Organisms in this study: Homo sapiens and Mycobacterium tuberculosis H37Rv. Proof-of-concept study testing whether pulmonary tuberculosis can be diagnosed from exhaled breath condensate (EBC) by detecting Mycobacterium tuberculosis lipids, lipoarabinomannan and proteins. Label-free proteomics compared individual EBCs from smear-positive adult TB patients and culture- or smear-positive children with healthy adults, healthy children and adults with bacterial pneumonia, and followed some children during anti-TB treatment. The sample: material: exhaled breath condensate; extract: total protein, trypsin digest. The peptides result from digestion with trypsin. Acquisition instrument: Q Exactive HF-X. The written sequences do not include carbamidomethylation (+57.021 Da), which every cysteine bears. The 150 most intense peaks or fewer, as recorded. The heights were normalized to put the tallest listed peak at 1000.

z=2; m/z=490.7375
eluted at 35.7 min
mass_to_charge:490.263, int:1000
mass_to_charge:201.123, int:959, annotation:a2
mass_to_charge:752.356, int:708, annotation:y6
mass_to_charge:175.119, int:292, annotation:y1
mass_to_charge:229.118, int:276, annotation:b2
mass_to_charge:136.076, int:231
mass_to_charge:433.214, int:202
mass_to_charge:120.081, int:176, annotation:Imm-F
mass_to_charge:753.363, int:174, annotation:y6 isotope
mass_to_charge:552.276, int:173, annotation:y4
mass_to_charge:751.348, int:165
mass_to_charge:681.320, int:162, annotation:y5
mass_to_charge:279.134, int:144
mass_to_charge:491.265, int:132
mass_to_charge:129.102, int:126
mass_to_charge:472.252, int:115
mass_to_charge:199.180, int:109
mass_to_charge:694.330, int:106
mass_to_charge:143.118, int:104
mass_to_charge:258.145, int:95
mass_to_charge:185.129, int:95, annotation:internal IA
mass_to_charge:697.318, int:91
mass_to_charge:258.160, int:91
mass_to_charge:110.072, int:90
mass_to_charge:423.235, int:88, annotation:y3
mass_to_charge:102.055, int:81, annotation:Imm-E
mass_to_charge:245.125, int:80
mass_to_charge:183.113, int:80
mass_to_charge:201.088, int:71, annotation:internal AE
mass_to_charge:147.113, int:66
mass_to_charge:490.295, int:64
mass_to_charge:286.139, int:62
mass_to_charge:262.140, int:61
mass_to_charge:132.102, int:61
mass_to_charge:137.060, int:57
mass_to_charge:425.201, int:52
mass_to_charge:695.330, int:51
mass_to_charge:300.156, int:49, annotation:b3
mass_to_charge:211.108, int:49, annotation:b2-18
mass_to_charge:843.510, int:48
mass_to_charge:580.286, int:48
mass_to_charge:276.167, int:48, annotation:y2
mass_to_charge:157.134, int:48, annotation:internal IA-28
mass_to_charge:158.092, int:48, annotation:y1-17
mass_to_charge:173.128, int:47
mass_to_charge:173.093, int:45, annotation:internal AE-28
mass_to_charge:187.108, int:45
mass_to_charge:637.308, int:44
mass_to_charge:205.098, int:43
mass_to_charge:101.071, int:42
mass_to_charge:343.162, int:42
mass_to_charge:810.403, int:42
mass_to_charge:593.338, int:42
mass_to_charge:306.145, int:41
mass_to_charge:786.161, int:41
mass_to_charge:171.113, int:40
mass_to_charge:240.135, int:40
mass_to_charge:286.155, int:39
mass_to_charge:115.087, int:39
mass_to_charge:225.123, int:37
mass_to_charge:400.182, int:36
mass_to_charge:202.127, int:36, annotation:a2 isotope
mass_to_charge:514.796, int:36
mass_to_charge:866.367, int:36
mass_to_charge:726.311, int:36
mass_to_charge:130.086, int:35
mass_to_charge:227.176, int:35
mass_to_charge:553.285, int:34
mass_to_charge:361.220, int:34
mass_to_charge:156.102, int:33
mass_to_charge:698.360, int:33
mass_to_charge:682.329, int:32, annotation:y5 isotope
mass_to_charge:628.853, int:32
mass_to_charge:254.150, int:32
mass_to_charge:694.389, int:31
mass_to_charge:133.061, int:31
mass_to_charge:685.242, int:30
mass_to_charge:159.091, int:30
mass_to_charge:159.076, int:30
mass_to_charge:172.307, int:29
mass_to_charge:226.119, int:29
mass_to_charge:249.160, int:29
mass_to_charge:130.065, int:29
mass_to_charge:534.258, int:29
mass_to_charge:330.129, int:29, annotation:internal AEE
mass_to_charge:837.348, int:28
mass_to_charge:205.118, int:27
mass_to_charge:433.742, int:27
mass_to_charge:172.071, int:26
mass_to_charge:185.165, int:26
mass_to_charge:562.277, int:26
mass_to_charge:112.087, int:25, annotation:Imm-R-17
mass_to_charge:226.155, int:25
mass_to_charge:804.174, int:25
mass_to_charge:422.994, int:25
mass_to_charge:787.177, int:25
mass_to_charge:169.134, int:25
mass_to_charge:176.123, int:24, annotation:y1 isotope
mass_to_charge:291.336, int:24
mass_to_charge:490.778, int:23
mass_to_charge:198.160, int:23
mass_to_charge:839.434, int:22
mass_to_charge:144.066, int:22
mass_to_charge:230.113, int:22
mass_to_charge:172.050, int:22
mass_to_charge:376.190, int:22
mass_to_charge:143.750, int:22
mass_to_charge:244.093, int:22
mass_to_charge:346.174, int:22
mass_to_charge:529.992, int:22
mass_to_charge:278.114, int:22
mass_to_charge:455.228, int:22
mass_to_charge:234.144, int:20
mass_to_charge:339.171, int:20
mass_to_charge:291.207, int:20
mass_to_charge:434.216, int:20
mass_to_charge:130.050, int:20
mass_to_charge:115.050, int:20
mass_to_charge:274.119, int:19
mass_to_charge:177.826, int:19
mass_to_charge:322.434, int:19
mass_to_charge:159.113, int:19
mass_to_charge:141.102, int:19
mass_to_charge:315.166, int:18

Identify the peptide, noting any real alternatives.
DIAEEFTR (confidence 99%)

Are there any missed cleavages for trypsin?
None were missed.

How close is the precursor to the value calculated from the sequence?
The m/z should be 490.7378 in theory, so the error is -0.6 ppm.

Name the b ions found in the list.
b2 and b3.